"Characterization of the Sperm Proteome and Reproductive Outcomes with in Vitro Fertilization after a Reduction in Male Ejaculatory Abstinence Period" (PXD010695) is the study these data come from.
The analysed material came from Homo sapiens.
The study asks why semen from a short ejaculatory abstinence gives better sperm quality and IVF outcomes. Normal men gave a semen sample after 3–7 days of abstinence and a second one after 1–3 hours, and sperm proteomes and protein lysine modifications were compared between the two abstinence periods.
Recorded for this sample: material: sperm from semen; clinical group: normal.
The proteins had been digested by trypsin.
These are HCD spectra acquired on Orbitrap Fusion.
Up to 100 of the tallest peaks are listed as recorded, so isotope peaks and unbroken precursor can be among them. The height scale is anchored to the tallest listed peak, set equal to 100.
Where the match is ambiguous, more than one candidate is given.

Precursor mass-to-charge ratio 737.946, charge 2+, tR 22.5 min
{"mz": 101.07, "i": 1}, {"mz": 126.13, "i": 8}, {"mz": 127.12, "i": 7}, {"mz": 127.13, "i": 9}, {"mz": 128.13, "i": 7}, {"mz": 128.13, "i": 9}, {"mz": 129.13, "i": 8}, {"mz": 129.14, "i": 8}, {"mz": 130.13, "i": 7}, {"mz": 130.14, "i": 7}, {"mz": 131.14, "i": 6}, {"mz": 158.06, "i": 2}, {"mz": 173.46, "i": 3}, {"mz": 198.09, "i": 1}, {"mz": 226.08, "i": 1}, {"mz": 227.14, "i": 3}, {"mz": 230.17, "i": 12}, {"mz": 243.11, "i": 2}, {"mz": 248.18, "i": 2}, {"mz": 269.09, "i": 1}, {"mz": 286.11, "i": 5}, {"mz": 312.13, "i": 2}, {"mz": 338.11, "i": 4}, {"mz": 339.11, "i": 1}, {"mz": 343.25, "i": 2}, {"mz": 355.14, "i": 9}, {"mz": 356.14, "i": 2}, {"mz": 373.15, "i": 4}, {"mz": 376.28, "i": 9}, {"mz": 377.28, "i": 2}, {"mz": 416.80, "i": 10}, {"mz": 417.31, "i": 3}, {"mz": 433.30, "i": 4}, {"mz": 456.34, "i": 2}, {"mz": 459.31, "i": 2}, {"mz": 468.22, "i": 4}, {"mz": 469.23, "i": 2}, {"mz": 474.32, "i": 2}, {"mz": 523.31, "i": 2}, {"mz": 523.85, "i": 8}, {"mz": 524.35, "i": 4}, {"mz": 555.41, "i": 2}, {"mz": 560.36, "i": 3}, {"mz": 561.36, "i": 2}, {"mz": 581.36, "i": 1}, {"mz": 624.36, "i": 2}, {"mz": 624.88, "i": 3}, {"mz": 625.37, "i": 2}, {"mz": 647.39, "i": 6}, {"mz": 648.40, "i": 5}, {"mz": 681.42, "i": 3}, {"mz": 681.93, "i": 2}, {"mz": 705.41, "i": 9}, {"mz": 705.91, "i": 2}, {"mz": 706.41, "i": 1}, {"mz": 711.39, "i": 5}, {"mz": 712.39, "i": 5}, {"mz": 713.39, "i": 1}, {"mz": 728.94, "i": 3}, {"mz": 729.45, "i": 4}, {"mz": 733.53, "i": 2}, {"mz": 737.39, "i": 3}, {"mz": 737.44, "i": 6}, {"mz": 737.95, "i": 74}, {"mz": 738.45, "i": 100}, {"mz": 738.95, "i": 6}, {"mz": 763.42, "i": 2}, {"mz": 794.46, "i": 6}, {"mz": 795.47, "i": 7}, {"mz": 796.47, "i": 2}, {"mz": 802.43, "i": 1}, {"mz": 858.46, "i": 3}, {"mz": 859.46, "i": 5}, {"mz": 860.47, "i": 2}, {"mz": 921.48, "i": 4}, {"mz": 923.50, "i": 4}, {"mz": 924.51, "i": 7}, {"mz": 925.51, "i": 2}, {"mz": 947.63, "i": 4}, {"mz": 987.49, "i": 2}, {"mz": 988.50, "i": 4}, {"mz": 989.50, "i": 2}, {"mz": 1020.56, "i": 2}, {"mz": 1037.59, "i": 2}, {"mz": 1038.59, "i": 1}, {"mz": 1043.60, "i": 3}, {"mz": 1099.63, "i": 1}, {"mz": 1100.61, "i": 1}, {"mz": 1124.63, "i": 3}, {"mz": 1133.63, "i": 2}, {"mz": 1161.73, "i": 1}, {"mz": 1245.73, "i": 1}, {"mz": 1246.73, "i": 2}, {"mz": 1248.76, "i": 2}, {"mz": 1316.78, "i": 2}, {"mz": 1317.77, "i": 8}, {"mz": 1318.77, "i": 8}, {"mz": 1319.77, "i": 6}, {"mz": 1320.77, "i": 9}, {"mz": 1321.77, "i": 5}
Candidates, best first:
#1 (ac)-ALSDVDVK(tmt)K(tmt) [99%]
Molecular formula: C60[13C]8H117N13[15N]2O20; Matched intensity: 57%; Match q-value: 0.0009; Species: Homo sapiens; Observed mass: 1473.877 Da
Matched peaks:
126.13: reporter
127.12: reporter
127.13: reporter
128.13: reporter
128.13: reporter
129.13: reporter
129.14: reporter
130.13: reporter
130.14: reporter
131.14: reporter
227.14: b2
230.17: whole tag
376.28: y1
377.28: y1 13C
474.32: y4 2+
523.85: y5 2+
524.35: y5 2+ 13C
581.36: y6 2+
624.88: y7 2+
681.42: y8 2+
681.93: y8 2+ 13C
728.94: precursor-H2O 2+
729.45: precursor-H2O 2+ 13C
733.53: y2
737.95: precursor 2+
738.45: precursor 2+ 13C
738.95: precursor 2+ 13C2
947.63: y4
1099.63: b8
1161.73: y6
1248.76: y7